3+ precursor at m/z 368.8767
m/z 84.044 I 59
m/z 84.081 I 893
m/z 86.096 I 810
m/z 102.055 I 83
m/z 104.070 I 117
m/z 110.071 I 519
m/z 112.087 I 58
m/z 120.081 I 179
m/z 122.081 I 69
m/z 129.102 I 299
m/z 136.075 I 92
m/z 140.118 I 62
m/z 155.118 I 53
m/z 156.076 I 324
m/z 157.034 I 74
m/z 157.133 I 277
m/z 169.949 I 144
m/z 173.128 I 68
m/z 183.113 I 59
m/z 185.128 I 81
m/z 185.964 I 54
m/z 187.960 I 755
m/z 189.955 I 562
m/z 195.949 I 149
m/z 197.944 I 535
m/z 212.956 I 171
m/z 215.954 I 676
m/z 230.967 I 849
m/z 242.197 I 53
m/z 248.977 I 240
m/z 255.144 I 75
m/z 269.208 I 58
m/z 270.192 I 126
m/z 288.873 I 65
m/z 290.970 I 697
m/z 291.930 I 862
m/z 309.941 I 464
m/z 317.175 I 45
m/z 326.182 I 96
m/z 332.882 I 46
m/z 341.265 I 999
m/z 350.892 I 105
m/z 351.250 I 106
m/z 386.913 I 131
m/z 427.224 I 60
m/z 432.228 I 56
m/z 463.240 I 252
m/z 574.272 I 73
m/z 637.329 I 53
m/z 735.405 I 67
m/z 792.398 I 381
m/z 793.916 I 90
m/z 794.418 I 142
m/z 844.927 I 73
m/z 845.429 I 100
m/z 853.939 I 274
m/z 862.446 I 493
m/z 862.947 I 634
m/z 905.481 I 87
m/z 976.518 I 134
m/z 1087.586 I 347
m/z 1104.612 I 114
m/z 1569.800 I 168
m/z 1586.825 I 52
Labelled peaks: 156.08 (y1), 255.14 (y2), 326.18 (y3), 463.24 (y4), 792.40 (y7), 905.48 (y8), 976.52 (y9), 574.27 (y5-H2O), 183.11 (b2-NH3), 1104.61 (precursor), 84.04 (immonium E-H2O), 84.08 (immonium K-NH3), 86.10 (immonium L/I), 102.06 (immonium E), 110.07 (immonium H)
Leading candidate: KAISLEHAVH
Confidence: 0.99
Lower-ranked matches: -
Share of listed intensity explained: 25%
Species: Homo sapiens
Neutral mass: 1103.608 Da

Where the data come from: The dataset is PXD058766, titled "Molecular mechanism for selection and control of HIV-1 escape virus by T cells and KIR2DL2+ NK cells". Species listed for the study: Homo sapiens and Human immunodeficiency virus 1. Experimental condition: strain: CD4.221-C*12:02; material: B lymphoblastoid cells; treatment: HIV-1 NL4-3 infection; genotype: virus wild type; time: 3 days post infection; extract: HLA class I peptides (W6/32 immunoprecipitation); fraction: odd fraction pool. Protease digestion: not performed. Recorded on Q Exactive HF.